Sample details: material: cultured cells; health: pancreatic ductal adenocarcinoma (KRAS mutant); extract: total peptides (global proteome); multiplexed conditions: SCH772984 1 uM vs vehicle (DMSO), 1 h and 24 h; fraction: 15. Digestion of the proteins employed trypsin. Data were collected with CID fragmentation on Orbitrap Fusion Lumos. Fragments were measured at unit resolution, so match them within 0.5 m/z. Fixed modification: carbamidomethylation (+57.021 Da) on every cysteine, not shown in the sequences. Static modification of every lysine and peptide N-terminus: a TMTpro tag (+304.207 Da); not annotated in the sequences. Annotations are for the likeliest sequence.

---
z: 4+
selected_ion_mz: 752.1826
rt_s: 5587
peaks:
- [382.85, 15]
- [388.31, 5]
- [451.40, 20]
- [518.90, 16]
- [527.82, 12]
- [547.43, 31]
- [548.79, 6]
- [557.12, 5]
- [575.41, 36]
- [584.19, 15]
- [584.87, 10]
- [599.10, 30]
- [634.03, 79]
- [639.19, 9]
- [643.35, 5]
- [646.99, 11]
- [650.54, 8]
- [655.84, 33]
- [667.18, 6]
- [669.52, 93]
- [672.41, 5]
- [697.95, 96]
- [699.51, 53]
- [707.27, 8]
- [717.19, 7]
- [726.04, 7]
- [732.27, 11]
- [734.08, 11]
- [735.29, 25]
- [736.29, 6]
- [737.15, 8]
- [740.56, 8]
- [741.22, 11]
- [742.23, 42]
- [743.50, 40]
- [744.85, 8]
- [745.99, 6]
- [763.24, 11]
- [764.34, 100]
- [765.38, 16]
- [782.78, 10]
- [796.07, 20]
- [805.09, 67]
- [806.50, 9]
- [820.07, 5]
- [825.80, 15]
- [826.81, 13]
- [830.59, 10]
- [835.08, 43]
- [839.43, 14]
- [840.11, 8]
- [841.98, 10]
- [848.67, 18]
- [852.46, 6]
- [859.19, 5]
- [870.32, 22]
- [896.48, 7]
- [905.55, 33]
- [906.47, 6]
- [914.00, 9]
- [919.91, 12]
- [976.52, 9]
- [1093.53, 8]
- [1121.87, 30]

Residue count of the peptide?
The peptide has 20 residues.

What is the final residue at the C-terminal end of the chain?
K = lysine.

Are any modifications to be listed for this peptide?
None.

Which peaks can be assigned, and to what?
y1+ +K: 451.40
y4+ +PTD: 764.34
y4++: 382.85
y5++ +K: 599.10
y6++ +N: 655.84
y7++ +S: 699.51
y9++ +LT: 806.50
y10++ +G: 835.08
y12++ +VA: 919.91
y13++ +L: 976.52
b3+ +HDD: 672.41
b7++: 527.82
b9++ +LV: 634.03
b10++ +A: 669.52
b11++ +G: 697.95
b13++ +LT: 805.09
b14++ +S: 848.67
b15++ +N: 905.55
b16++ +K: 1121.87
b13-H2O++: 796.07
b14-H2O++: 839.43
b15-H2O++: 896.48
y4+ iso1: 765.38

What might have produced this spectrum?
HDDPALTLVAGLTSNKPTDK - 0.99